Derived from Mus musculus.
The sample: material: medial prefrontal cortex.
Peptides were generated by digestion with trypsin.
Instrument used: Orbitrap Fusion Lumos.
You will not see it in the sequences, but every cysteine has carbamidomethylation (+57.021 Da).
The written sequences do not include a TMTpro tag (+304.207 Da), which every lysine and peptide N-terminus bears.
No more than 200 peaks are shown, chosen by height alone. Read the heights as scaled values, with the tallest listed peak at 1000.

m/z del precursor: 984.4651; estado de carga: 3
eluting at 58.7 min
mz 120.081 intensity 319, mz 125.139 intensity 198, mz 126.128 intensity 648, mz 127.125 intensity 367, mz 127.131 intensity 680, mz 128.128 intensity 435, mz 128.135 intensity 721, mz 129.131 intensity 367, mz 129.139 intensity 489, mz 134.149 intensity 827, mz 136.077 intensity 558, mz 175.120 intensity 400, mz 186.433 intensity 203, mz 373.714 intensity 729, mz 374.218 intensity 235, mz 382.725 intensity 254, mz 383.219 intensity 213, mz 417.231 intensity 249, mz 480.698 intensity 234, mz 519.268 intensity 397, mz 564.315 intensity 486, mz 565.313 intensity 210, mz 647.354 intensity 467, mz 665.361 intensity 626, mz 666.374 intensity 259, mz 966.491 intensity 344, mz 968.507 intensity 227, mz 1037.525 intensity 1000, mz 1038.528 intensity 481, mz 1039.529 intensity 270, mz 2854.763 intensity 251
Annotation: {"175.120": "y1", "564.315": "b3", "665.361": "b4", "966.491": "b7", "1037.525": "b8", "647.354": "b4-18", "136.077": "immonium Y", "126.128": "tag reporter", "127.125": "tag reporter", "127.131": "tag reporter", "128.128": "tag reporter", "128.135": "tag reporter", "129.131": "tag reporter", "129.139": "tag reporter", "134.149": "tag reporter", "1038.528": "b8 isotope", "1039.529": "b8 2nd isotope"}
Matches:
1. GAMTVSDAILSYAMSNCGWAQEER (60%)
Precursor neutral mass: 2950.373 Da